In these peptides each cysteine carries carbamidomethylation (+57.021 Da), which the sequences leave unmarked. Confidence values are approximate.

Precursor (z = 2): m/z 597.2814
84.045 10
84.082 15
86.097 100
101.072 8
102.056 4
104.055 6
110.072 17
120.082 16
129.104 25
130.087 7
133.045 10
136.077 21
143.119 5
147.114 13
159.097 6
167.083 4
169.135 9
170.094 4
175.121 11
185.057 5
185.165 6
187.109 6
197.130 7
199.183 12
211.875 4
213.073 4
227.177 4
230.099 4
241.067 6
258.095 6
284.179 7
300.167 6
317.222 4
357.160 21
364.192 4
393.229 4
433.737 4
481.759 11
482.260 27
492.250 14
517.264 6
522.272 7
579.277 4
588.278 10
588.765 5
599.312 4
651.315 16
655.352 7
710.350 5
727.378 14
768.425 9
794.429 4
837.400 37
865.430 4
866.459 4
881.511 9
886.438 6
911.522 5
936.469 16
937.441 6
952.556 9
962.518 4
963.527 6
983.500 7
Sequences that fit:
1. CPVWEEAFR: 0.99
Modifications: only the fixed ones; Formula: C54H76N14O15S; Precursor error: +12.3 ppm; Share of listed intensity explained: 28%; Cleavages seen: 7 of 8; Taxon: Homo sapiens; Observed mass: 1192.548 Da; Cleavage: one end was not made by the enzyme; Residues the ladder does not order: A7-F8
Matched peaks:
m/z 84.05: immonium E-H2O
m/z 102.06: immonium E
m/z 120.08: immonium F
m/z 133.05: a1
m/z 175.12: y1
m/z 230.10: a2
m/z 258.10: b2
m/z 357.16: b3
m/z 393.23: y3
m/z 517.26: y8(2+)
m/z 522.27: y4
m/z 588.28: precursor-H2O(2+)
m/z 588.77: precursor-NH3(2+)
m/z 651.32: y5
m/z 837.40: y6
m/z 936.47: y7

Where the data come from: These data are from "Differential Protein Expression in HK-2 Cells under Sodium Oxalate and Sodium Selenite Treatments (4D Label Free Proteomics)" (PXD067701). The sample material stems from Homo sapiens. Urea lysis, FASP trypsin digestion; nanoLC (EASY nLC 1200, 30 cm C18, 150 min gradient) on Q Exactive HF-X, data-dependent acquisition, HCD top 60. Proteins were digested with trypsin. MS2 fragmentation method: HCD.